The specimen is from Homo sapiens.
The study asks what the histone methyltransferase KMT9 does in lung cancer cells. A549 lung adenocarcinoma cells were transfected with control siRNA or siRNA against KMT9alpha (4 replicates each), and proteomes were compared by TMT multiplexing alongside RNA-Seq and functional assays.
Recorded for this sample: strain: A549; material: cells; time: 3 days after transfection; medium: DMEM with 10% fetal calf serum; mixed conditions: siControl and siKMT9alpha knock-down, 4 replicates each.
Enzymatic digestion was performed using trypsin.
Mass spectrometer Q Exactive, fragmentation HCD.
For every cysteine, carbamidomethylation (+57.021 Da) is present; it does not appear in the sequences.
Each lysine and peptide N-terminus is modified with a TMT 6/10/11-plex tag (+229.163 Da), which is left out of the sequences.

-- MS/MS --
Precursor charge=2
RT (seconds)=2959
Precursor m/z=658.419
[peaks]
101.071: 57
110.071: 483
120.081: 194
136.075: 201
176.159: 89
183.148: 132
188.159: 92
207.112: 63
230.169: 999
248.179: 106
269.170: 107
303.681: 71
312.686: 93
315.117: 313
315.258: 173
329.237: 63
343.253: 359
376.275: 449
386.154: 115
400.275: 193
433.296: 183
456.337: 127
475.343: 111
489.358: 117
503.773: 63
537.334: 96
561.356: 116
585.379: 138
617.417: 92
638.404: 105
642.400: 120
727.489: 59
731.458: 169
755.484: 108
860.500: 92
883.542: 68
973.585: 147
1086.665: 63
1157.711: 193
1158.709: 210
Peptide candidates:
- LLEGLQGK, 99%
Mods: only the fixed ones
Monoisotopic mass: 1314.8277 Da
Matched intensity: 50%
Cleavages seen: 7 of 7
Precursor neutral mass: 1314.823 Da
Order taken from the database: none
Assigned peaks:
ion	m/z
whole tag	230.169
y1	376.275
b1	343.253
y2	433.296
a1	315.258
y5	731.458
y7	973.585
b3	585.379
b2	456.337
b4	642.400
y3	561.356
b5	755.484
y6	860.500
b6	883.542
a5	727.489
imm. Q	101.071